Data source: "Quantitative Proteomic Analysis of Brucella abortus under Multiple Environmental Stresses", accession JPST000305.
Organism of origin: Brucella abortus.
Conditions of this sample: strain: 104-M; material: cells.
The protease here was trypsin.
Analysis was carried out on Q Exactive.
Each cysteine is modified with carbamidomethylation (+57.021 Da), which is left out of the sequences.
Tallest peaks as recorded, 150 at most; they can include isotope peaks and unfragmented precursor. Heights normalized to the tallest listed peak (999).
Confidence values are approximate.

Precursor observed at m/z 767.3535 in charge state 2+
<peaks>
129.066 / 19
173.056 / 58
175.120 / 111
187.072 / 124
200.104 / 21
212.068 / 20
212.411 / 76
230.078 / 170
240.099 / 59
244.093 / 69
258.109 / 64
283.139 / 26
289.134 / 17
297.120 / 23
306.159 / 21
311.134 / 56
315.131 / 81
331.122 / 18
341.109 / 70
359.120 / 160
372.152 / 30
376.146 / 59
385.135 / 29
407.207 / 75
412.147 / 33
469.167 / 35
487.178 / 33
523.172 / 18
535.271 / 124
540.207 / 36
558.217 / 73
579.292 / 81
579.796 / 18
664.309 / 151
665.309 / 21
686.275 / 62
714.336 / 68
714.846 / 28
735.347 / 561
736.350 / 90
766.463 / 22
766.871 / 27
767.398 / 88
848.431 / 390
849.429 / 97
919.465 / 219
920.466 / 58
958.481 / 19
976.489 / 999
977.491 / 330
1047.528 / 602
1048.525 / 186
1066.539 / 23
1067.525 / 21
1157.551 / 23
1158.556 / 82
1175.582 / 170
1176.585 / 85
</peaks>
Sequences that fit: {"DGGEQAGAIAEQTMR": 0.99}
Molecular formula: C60H100N20O25S
Calculated mass: 1532.6889 Da
Precursor error: +2.3 ppm
Explained intensity: 90%
Backbone bonds with an ion: 13 of 14
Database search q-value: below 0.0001
Source protein: Tryptophan--tRNA ligase (trpS, Q57FN2)
Peak identities: AG internal 129.07, b_2 173.06, y_1 175.12, GE internal 187.07, QA internal 200.10, b_3-H2O 212.07, b_3 230.08, EQ-H2O internal 240.10, GGE internal 244.09, EQ internal 258.11, y_2-NH3 289.13, GEQ-H2O internal 297.12, y_2 306.16, GEQ internal 315.13, b_4-H2O 341.11, b_4 359.12, GGEQ internal 372.15, y_3 407.21, b_5-H2O 469.17, b_5 487.18, y_4 535.27, b_6-H2O 540.21, b_6 558.22, y_11-H2O^2 579.29, y_11-H2O^2 iso1 579.80, y_5 664.31, y_5 iso1 665.31, b_8 686.28, y_6 735.35, y_6 iso1 736.35, y_7 848.43, y_7 iso1 849.43, y_8 919.47, y_8 iso1 920.47, y_9-H2O 958.48, y_9 976.49, y_9 iso1 977.49, y_10 1047.53, y_10 iso1 1048.53, y_11-NH3 1158.56, y_11 1175.58, y_11 iso1 1176.59